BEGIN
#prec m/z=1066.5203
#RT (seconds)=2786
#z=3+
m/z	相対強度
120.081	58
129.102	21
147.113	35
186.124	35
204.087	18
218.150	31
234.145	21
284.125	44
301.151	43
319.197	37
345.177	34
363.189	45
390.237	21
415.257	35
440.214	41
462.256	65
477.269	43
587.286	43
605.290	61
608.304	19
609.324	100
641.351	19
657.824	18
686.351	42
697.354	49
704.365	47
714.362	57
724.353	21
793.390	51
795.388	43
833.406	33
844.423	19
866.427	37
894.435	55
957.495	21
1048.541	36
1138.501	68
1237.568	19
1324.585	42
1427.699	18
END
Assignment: (cam)-KDPEGLFLQDNIVAEFSVDETGQMSATAK, leaning, 75%; or K(cam)DPEGLFLQDNIVAEFSVDETGQMSATAK, doubtful, 10%; or anything else, doubtful, 15%
Protein match: Retinol-binding protein 4 (RBP4, P02753)
Position in protein: 48-76
Taxon: Homo sapiens
Ions assigned (top candidate): 120.081 is F immonium; 129.102 is y1-H2O; 147.113 is y1; 186.124 is b1; 218.150 is y2; 284.125 is b2-NH3; 301.151 is b2; 319.197 is y3; 390.237 is y4; 477.269 is y5; 608.304 is y6; 657.824 is b11++; 697.354 is b6; 714.362 is b12++; 793.390 is y8; 844.423 is b7; 894.435 is y9; 957.495 is b8; 1138.501 is y11; 1237.568 is y12; 1324.585 is y13; 1427.699 is b12

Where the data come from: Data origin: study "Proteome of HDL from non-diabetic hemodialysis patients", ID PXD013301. Taxon: Homo sapiens. Experimental condition: material: HDL from plasma; clinical group: hemodialysis, non-diabetic. Protein digestion was performed with trypsin. Acquisition was done on Q Exactive.